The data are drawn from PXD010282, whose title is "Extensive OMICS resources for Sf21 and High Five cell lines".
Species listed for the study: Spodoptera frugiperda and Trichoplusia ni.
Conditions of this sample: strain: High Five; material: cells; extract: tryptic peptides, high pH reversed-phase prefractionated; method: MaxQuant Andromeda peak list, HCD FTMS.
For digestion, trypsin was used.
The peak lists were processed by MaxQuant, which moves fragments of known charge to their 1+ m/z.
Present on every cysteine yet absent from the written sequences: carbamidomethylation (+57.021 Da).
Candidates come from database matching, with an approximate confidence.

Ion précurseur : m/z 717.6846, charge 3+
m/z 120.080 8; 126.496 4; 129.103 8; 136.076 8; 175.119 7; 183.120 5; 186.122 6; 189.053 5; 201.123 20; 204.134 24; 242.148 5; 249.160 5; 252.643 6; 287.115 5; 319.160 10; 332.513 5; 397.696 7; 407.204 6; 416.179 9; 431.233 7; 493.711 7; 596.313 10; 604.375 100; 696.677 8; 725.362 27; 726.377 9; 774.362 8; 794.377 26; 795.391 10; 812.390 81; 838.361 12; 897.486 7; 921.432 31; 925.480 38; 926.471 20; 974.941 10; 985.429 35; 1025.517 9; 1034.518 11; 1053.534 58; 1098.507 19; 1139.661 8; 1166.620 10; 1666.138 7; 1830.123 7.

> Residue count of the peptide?
18 amino acid residues.

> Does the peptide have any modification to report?
Yes. Modification list: oxidation on M14 and deamidation on N16.

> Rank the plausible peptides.
NRPVEESLQLFEDM(+15.99)KN(+0.98)GK
Reliability: highly likely

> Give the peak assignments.
120.080 is F immonium; 129.103 is y1-H2O; 186.122 is y2-H2O; 201.123 is int(SL); 204.134 is y2; 242.148 is int(LQ); 319.160 is y3; 397.696 is b7-H2O²⁺; 596.313 is b5; 725.362 is b6; 774.362 is y7-CH4SO; 794.377 is b7-H2O; 812.390 is b7; 838.361 is y7; 921.432 is y8-CH4SO; 925.480 is b8; 985.429 is y8; 1034.518 is y9-CH4SO; 1053.534 is b9; 1098.507 is y9; 1166.620 is b10

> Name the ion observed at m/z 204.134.
m/z 204.134 is y2: the last 2 residues (GK), charge 1+.

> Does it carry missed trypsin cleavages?
Yes, 1: after K15.

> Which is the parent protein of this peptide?
Probable glutamine--tRNA ligase (LOC118263584, A0A9R0F5V4, Spodoptera frugiperda), residues 389 to 406; the same sequence is also encoded elsewhere (other genes: 3).